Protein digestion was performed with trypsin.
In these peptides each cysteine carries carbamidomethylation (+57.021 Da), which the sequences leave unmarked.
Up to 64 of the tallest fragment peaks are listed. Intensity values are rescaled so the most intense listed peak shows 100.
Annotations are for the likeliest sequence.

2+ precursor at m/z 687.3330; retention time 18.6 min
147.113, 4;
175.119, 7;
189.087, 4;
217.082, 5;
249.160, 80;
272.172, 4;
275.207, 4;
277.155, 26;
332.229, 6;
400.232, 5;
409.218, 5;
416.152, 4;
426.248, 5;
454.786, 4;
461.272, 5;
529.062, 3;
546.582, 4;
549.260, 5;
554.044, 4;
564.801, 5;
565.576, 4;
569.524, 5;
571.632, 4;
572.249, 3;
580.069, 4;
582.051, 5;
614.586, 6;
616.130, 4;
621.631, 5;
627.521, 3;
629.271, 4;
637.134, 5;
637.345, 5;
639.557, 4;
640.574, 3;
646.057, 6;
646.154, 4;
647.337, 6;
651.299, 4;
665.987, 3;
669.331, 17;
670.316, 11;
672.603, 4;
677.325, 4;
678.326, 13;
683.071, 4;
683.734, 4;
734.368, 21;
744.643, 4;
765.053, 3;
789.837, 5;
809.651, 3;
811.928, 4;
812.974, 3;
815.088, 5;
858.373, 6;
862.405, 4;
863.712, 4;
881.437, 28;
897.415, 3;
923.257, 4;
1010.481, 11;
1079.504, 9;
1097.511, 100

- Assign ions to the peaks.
  147.113 y1; 275.207 y2; 332.229 y3; 461.272 y4; 647.337 y6; 734.368 y7; 881.437 y8; 1010.481 y9; 1097.511 y10; 549.260 y10^2; 277.155 b2; 1079.504 y10-H2O; 249.160 a2; 678.326 parent-H2O^2; 189.087 int(SE-CO); 217.082 int(SE)

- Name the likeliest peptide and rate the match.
  YISEFSGEEGKK (confident)

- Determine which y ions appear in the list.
  y1, y2, y3, y4, y6, y7, y8, y9 and y10.

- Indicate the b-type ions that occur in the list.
  b2.